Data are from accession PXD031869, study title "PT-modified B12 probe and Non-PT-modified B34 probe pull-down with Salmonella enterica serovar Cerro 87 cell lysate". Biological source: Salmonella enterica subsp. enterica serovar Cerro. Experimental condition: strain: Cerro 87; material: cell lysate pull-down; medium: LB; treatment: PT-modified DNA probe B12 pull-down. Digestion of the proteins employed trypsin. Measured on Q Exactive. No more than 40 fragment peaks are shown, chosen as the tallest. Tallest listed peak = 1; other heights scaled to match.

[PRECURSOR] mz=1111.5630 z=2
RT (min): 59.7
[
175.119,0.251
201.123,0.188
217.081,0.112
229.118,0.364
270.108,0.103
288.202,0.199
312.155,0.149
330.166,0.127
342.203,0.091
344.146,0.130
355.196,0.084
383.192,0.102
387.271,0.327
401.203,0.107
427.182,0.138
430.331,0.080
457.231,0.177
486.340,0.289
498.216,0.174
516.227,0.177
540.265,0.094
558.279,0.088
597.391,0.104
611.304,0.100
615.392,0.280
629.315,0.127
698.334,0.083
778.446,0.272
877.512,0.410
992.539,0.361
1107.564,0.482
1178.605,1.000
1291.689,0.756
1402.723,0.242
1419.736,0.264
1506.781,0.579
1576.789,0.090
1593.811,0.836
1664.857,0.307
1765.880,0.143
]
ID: LDLDTASSQLADDVYEVVLR
How sure: 99%
Mods: none
Precursor error: +0.0 ppm
Cleavages seen: 17 of 19
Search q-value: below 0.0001
Observed mass: 2221.111 Da
Residues whose order the peaks leave open: L1-D2, Y15-E16
Interpreted peaks: y1 at 175.119, y2 at 288.202, y3 at 387.271, y4 at 486.340, y6 at 778.446, y7 at 877.512, y8 at 992.539, y9 at 1107.564, y10 at 1178.605, y11 at 1291.689, y12 at 1419.736, y13 at 1506.781, y14 at 1593.811, y15 at 1664.857, y16 at 1765.880, b2 at 229.118, b3 at 342.203, b4 at 457.231, b5 at 558.279, b6 at 629.315, y12-NH3 at 1402.723, y14-NH3 at 1576.789, b5-H2O at 540.265, b6-H2O at 611.304, b7-H2O at 698.334, a2 at 201.123, internal DT at 217.081, internal LDT-H2O at 312.155, internal LDT at 330.166, internal DLD at 344.146, internal LDTA at 401.203